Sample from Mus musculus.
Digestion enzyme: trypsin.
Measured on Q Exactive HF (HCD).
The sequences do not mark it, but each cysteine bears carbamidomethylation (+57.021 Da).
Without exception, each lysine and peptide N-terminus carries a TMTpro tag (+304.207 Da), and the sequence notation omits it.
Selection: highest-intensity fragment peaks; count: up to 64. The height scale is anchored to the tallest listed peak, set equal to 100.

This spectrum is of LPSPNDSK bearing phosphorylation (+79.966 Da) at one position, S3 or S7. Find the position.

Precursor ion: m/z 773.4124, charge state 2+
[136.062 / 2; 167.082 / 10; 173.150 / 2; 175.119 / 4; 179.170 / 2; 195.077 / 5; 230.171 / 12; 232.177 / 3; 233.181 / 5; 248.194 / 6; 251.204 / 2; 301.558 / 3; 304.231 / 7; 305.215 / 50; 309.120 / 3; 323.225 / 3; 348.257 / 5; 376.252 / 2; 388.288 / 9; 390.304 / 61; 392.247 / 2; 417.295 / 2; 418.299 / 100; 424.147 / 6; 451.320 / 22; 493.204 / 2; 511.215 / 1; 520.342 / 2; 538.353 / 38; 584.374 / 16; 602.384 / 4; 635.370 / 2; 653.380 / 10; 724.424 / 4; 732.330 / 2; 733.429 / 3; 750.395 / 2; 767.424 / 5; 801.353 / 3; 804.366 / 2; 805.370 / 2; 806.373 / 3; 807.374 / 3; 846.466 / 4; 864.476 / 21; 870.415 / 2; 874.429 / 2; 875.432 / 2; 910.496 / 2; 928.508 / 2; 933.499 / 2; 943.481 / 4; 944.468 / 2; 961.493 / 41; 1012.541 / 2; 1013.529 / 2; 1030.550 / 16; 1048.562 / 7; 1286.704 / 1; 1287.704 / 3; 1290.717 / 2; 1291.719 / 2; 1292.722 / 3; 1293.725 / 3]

S3, not S7, is consistent with y2 at 538.353, y3 at 653.380 and y5 at 864.476. The residue carrying it is S3: LPS[+79.9663]PNDSK.

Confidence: almost certain
Matched peaks: y1 +K = 451.320, y2 +S = 538.353, y3 +D = 653.380, y4 +N = 767.424, y5 +P = 864.476, b1 +L = 418.299, y2-H2O = 520.342, y3-H2O = 635.370, y4-NH3 = 750.395, y5-H2O = 846.466, y6-H3PO4 = 933.499, y7-H3PO4 = 1030.550, b3-H3PO4 = 584.374, b5-H2O = 875.432, b6-H3PO4 = 910.496, a1 = 390.304, precursor-H3PO4^2+ = 724.424, intact tag = 305.215